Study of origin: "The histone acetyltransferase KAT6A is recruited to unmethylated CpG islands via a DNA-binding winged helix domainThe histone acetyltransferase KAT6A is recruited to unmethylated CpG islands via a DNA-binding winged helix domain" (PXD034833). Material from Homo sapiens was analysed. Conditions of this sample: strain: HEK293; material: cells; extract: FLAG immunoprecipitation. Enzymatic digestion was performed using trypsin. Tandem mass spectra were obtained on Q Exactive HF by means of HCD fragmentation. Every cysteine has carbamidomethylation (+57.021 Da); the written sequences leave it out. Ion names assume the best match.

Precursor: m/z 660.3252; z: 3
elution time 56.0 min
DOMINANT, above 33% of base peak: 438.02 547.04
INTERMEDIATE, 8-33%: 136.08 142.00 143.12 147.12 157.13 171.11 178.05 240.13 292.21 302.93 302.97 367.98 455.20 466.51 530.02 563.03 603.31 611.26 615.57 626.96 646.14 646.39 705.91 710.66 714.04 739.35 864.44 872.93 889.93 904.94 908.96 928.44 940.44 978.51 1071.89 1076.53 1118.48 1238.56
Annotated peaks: 147.12: y1; 928.44: y8; 1238.56: y10; 904.94: y15^2; 940.44: y16^2; 171.11: b2; 864.44: y8-64; 739.35: y12-17^2; 872.93: y15-64^2; 143.12: a2; 136.08: immonium Y
Candidates, best first:
#1 VAEANQKYFSSM(ox)AEFLK, 90%
Molecular formula: C89H135N21O28S | Mass error: +1.6 ppm | Backbone bonds with an ion: 5 of 16 | Residues whose order the peaks leave open: E3-K7, Y8-F9, S10-L16